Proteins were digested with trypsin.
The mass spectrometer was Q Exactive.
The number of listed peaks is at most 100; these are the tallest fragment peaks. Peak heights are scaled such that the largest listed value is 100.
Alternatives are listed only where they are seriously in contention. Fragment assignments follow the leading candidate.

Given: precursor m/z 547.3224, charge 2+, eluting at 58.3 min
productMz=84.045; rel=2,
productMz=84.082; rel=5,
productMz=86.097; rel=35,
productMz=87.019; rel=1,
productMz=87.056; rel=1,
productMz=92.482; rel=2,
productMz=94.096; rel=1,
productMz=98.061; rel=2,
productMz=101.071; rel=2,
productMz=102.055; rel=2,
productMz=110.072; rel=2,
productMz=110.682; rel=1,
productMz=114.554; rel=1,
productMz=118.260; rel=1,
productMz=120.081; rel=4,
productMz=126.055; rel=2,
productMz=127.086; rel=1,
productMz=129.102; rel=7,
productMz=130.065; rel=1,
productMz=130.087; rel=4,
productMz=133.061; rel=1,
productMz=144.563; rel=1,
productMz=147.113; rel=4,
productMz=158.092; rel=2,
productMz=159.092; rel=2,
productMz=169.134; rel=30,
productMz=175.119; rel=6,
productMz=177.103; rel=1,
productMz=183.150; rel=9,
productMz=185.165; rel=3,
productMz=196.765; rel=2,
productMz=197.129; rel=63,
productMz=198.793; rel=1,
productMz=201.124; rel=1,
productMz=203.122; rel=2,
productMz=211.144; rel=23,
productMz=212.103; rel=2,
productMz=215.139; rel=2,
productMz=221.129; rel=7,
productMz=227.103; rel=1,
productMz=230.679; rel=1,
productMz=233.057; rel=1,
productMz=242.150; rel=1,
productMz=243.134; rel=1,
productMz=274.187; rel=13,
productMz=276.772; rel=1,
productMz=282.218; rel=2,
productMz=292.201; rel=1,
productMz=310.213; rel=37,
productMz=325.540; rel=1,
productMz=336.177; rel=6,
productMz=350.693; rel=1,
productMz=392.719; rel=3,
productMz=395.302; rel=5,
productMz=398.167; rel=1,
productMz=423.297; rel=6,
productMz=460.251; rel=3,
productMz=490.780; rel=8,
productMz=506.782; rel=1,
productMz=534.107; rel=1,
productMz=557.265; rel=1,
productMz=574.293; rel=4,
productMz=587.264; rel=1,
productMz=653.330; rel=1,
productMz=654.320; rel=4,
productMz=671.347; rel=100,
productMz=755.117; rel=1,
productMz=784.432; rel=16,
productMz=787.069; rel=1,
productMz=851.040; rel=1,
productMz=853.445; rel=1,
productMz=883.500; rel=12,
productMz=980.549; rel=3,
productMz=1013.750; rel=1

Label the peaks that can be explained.
y1 (175.119), y2 (274.187), y4 (460.251), y5 (574.293), y6 (671.347), y6 2+ (336.177), y7 (784.432), y7 2+ (392.719), y8 (883.500), y9 (980.549), y9 2+ (490.780), b2 (211.144), b3 (310.213), b4 (423.297), y1-NH3 (158.092), y5-NH3 (557.265), y6-NH3 (654.320), b3-H2O (292.201), a2 (183.150), a3 (282.218), a4 (395.302), internal-PV-CO (169.134), internal-PV (197.129), internal-PN (212.103), internal-PNGE (398.167), imm. E-H2O (84.045), imm. L/I (86.097), imm. N (87.056), imm. E (102.055)

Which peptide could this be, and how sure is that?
{"IPVIPNGEVR": "high"}

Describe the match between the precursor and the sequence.
The calculated value is m/z 547.3218, and the resulting error is +1.0 ppm.

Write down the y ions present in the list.
y1, y2, y4, y5, y6, y7, y8 and y9.

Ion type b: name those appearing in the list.
b2, b3 and b4.